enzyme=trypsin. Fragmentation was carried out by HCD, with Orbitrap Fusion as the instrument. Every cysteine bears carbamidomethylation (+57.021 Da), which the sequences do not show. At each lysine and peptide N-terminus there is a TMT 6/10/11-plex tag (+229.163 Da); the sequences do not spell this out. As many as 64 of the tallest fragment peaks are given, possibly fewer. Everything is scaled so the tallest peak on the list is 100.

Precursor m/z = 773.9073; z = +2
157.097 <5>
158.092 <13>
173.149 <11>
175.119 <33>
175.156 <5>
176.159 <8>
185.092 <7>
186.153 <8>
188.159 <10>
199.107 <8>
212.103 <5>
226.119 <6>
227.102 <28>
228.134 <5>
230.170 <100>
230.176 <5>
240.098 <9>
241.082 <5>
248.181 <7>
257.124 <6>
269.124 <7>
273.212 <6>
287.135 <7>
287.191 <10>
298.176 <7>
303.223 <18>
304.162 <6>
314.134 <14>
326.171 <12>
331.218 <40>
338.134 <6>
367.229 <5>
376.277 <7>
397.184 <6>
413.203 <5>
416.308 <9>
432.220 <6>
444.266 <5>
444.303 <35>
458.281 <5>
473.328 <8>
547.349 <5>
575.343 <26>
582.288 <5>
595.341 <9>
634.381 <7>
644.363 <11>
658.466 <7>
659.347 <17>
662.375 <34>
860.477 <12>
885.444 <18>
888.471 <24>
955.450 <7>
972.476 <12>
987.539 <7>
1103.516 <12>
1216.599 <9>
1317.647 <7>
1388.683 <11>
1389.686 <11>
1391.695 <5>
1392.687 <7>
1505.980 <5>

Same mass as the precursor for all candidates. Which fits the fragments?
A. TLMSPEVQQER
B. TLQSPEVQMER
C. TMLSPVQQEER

The answer is TLMSPEVQQER, option A.

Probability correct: 0.99
Ion assignments: 157.097 SP-CO internal | 158.092 y1-NH3 | 175.119 y1 | 185.092 SP internal | 199.107 PE-CO internal | 227.102 PE internal | 228.134 VQ internal | 230.170 tag ion | 257.124 QQ internal | 287.135 y2-NH3 | 303.223 a1 | 304.162 y2 | 314.134 SPE internal | 326.171 PEV internal | 331.218 b1 | 413.203 SPEV internal | 416.308 a2 | 432.220 y3 | 444.303 b2 | 547.349 a3 | 575.343 b3 | 582.288 PEVQQ internal | 634.381 a4 | 644.363 b4-H2O | 659.347 y5 | 662.375 b4 | 860.477 a6 | 885.444 y7 | 888.471 b6 | 955.450 y8-NH3 | 972.476 y8 | 987.539 b7 | 1103.516 y9 | 1216.599 y10